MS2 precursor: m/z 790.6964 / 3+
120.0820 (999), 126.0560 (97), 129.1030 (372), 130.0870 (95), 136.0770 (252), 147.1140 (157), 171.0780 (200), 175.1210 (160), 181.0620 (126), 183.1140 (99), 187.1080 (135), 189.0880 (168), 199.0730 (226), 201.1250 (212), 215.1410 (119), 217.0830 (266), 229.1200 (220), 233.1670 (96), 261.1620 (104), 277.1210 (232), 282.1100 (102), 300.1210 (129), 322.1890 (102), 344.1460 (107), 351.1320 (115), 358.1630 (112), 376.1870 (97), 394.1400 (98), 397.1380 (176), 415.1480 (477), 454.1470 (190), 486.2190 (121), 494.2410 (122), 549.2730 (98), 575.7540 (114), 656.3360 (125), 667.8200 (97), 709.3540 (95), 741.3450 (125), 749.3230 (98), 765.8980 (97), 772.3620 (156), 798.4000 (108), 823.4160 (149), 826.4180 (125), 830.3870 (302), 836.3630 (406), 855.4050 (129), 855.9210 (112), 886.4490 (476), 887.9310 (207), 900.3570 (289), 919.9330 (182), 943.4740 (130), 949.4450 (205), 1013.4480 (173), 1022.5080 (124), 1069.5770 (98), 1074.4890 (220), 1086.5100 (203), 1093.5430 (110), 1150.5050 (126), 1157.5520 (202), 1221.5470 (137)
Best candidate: ESTDVEDLFIAHISGM(+15.99)DTM(+15.99)AR [confident, 99%]
Modified residues: oxidation on M16 and oxidation on M19 | Theoretical neutral mass: 2369.0515 Da | Mass error: +6.7 ppm | Intensity explained: 47% | Cleavages seen: 11 of 20 | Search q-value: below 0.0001
Fragment assignments: F immonium (120.08), y1 (175.12), a2 (189.09), b2-H2O (199.07), b2 (217.08), b3-H2O (300.12), internal-IAH (322.19), internal-DVE (344.15), internal-EDL (358.16), internal-DLF (376.19), b4-H2O (415.15), y4 (494.24), y10++ (575.75), y12++ (667.82), y13-CH4SO++ (709.35), y13++ (741.35), y8-CH4SO (836.36), y15++ (855.41), y16-CH4SO++ (887.93), y8 (900.36), y16++ (919.93), y9-CH4SO (949.45), y9 (1013.45), y10-CH4SO (1086.51), y10 (1150.51), y11 (1221.55)

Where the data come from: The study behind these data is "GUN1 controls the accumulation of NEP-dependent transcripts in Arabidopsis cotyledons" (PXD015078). The sample was prepared from Arabidopsis thaliana. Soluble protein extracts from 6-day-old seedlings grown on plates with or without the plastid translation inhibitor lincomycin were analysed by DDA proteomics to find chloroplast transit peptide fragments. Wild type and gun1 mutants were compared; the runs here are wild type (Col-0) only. Experimental condition: strain: Col-0; genotype: wild type; material: seedlings (cotyledons); treatment: lincomycin; time: 6 days after sowing; extract: soluble protein fraction. Protein cleavage by trypsin. Which instrument? Q Exactive.